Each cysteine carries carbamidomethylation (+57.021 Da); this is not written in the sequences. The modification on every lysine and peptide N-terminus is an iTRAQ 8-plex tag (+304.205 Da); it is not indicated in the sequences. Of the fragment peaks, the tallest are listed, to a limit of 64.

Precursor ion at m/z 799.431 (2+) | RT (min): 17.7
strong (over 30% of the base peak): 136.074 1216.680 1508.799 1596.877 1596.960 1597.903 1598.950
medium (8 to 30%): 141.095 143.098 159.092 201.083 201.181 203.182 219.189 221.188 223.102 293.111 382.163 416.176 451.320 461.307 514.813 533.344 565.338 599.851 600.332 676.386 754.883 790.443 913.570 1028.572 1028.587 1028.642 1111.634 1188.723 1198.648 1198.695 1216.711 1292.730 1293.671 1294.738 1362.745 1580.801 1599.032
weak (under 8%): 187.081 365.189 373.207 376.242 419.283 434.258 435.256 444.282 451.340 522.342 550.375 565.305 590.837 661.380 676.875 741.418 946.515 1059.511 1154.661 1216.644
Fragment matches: 382.16 y3, 461.31 b1, 913.57 b5, 1028.59 b6, 514.81 b6++, 565.34 b7++, 1216.68 b8, 1508.80 b10, 1111.63 b7-H2O, 1198.70 b8-H2O, 599.85 b8-H2O++, 600.33 b8-NH3++, 1362.75 b9-NH3, 136.07 imm(Y)
Proposed sequence: RPLLEDTSYEA (very strong, 98%)
Molecular formula: C63[13C]7H112N17[15N]O24 | Explained intensity: 28% | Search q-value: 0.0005 | Source protein: Major facilitator superfamily (MFS) profile domain-containing protein (Ahy_Scaffold1g107447, A0A444WVW0) | Taxon: Arachis hypogaea | Measured neutral mass: 1596.847 Da | Residues whose order the peaks leave open: P2-E5, Y9-E10

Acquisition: Material from Arachis hypogaea was analysed. The enzyme used for digestion was trypsin. Acquired on TripleTOF 5600.